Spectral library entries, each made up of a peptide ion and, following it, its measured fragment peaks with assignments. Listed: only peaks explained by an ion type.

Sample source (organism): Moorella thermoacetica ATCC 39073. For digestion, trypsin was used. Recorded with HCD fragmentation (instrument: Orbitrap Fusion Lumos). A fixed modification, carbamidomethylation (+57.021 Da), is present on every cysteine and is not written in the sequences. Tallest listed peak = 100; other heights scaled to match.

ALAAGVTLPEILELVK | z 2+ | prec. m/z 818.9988
940.579	100 (y8)
1154.704	67 (y10)
256.166	48 (b3)
185.129	47 (b2)
157.134	36 (a2)
1310.800	33 (y12)
695.399	32 (internal PEILEL)
199.181	31 (internal IL-CO)
582.314	27 (internal PEILE)
340.187	21 (internal LPE)
227.175	18 (internal IL)
129.103	14 (y1-H2O)
356.227	14 (a5)
211.145	14 (internal LP)
200.104	14 (internal AAG)
227.102	14 (internal PE)
453.272	14 (internal LPEI)
384.219	13 (b5)
1253.780	12 (y11)
601.394	12 (y5)
299.172	12 (internal AAGV)
488.311	11 (y4)
1381.829	11 (y13)
794.474	10 (b9)
313.187	9 (internal LAAG)
147.113	9 (y1)
P(correct): 0.99

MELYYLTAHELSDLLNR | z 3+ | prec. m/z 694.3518
261.091	100 (b2)
233.096	68 (a2)
1096.576	61 (y9)
959.517	58 (y8)
772.908	57 (y13²⁺)
854.440	52 (y14²⁺)
910.982	49 (y15²⁺)
830.474	45 (y7)
1268.661	43 (y11)
548.791	40 (y9²⁺)
1167.612	39 (y10)
515.331	34 (y4)
691.377	33 (y12²⁺)
717.391	29 (y6)
136.076	29 (Imm-Y)
634.834	28 (y11²⁺)
374.175	26 (b3)
277.155	23 (internal LY)
249.160	22 (internal LY-CO)
975.503	18 (y16²⁺)
1381.744	16 (y12)
440.219	15 (internal LYY)
327.134	14 (internal YY)
584.310	14 (y10²⁺)
299.140	13 (internal YY-CO)
630.359	9 (y5)
175.119	8 (y1)
215.139	8 (internal LT)
1544.807	7 (y13)
763.902	7 (y13-H2O²⁺)
845.433	6 (y14-H2O²⁺)
966.500	6 (y16-H2O²⁺)
267.110	6 (internal HE)
406.197	6 (internal ELY)
P(correct): 0.99